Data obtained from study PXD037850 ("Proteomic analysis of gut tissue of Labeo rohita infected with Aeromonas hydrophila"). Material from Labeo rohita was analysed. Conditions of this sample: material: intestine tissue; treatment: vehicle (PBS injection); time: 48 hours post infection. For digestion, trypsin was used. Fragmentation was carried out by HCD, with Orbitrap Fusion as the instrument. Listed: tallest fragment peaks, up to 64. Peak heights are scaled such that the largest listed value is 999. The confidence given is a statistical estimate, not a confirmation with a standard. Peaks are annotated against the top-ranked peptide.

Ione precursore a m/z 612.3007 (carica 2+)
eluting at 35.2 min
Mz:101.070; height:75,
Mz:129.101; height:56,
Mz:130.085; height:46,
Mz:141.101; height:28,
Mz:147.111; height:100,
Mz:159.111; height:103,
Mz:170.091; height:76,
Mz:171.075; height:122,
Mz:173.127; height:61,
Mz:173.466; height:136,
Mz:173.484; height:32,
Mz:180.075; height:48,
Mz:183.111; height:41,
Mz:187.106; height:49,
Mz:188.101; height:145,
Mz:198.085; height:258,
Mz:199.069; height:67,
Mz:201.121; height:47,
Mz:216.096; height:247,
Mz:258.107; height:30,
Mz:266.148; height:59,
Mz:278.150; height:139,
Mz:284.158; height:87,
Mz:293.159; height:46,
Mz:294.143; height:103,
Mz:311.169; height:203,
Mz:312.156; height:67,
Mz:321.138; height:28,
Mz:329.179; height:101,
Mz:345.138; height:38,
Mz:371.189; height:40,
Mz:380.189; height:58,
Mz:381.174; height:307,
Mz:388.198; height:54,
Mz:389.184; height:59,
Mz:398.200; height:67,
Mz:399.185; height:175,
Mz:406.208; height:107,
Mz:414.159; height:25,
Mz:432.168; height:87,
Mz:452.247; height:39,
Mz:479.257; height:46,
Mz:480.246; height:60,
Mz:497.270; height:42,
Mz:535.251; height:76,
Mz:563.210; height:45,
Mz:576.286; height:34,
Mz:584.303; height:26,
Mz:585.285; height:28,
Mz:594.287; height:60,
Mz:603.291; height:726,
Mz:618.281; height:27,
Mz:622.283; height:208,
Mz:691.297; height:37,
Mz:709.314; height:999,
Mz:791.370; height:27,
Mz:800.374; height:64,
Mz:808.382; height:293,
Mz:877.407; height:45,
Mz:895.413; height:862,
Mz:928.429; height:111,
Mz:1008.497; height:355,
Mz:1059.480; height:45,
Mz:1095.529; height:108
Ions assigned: y1 +K = 147.111 | y2 +M = 278.150 | y3 +Q = 406.208 | y4 +E = 535.251 | y5 +S = 622.283 | y6 +S = 709.314 | y7 +V = 808.382 | y8 +S = 895.413 | y9 +I = 1008.497 | y10 +S = 1095.529 | b2 +QS = 216.096 | b3 +I = 329.179 | y1-H2O = 129.101 | y1-NH3 = 130.085 | y3-H2O = 388.198 | y3-NH3 = 389.184 | y6-H2O = 691.297 | y8-H2O = 877.407 | b2-H2O = 198.085 | b2-NH3 = 199.069 | b3-H2O = 311.169 | b3-NH3 = 312.156 | b4-H2O = 398.200 | b4-NH3 = 399.185 | b5-H2O = 497.270 | b6-H2O = 584.303 | b6-NH3 = 585.285 | b8-H2O = 800.374 | b9-H2O = 928.429 | b10-H2O = 1059.480 | a1 = 101.070 | a2 = 188.101 | precursor-H2O^2 = 603.291 | SV-CO internal = 159.111 | SI-CO internal = 173.127 | SI-H2O internal = 183.111 | SV internal = 187.106 | SI internal = 201.121 | EQ internal = 258.107 | SEQ internal = 345.138 | SSEQ internal = 432.168
Top hit: QSISVSSEQMK
Confidence: 0.99
Modified residues: none
Formula: C49H86N14O20S
Theoretical neutral mass: 1222.5864 Da
Matched intensity: 81%
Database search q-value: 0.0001